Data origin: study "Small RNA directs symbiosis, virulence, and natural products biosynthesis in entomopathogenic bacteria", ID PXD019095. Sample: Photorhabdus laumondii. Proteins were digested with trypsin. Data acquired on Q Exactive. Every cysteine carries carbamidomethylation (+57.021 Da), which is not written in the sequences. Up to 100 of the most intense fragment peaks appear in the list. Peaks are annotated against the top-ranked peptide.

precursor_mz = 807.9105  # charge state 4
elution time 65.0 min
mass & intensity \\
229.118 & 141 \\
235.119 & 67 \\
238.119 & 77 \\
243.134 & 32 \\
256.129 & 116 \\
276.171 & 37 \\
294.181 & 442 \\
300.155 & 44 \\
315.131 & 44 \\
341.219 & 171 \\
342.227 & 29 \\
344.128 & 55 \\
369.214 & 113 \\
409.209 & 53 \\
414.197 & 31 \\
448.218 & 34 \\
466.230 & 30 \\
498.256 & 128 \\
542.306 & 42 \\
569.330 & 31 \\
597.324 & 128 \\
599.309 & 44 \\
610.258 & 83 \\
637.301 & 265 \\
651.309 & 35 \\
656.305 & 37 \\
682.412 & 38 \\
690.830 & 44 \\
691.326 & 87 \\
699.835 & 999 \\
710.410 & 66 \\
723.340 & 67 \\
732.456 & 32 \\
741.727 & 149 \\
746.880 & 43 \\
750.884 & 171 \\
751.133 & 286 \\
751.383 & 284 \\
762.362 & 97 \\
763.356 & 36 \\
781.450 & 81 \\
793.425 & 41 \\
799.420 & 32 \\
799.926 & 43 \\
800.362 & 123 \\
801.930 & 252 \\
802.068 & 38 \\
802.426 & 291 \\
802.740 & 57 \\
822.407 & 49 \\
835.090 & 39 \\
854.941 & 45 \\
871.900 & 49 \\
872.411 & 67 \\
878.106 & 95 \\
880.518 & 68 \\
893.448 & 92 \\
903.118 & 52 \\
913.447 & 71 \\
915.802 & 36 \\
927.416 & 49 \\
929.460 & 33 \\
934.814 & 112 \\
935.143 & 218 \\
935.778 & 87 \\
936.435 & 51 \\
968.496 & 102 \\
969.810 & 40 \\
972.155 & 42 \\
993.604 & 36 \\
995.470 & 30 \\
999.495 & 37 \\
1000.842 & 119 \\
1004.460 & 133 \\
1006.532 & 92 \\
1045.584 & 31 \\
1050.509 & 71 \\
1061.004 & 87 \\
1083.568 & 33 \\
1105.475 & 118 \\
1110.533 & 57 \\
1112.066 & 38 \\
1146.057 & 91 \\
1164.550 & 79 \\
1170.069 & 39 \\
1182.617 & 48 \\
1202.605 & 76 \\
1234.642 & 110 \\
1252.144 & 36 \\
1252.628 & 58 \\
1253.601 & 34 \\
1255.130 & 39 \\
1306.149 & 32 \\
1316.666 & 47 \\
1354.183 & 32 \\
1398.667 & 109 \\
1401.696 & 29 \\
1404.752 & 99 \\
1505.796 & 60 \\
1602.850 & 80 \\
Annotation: 294.181 [y(2)]; 409.209 [y(3)]; 637.301 [y(5)]; 800.362 [y(6)]; 913.447 [y(7)]; 1050.509 [y(8)]; 1164.550 [y(9)]; 651.309 [y(10)^2]; 1398.667 [y(11)]; 699.835 [y(11)^2]; 871.900 [y(14)^2]; 1004.460 [y(16)^2]; 1061.004 [y(17)^2]; 1110.533 [y(18)^2]; 1146.057 [y(19)^2]; 1202.605 [y(20)^2]; 802.068 [y(20)^3]; 1252.144 [y(21)^2]; 835.090 [y(21)^3]; 1316.666 [y(22)^2]; 878.106 [y(22)^3]; 915.802 [y(23)^3]; 1401.696 [y(24)^2]; 934.814 [y(24)^3]; 968.496 [y(25)^3]; 1000.842 [y(26)^3]; 750.884 [y(26)^4]; 229.118 [b(2)]; 597.324 [b(6)]; 276.171 [y(2)-H2O]; 448.218 [y(7)-H2O^2]; 690.830 [y(11)-H2O^2]; 691.326 [y(11)-NH3^2]; 927.416 [y(15)-NH3^2]; 466.230 [b(5)-H2O]; 569.330 [a(6)]; 235.119 [int(PH)]; 238.119 [int(PTG-H2O)]; 243.134 [int(IE)]; 256.129 [int(PTG)]; 300.155 [int(GIE)]; 344.128 [int(PMD)]; 369.214 [int(PTGI)]; 498.256 [int(PTGIE)]; 599.309 [int(PHNHL)]; 762.362 [int(PHNHLY)]; 751.133 [y(26)^4+i]; 751.383 [y(26)^4+2i]; 763.356 [int(PHNHLY)+i]; 872.411 [y(14)^2+i]; 935.143 [y(24)^3+i]; 1252.628 [y(21)^2+i]
Leading candidate: EVPTGIEVLAVLHQTQDPHNHLYPMDFK - 0.99
Theoretical neutral mass: 3227.6074 Da
Error: +1.7 ppm
Share of listed intensity explained: 65%
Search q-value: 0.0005
Precursor neutral mass: 3227.613 Da
Residues the ladder does not order: E1-V2, H13-Q14, T15-D17, P24-M25, F27-K28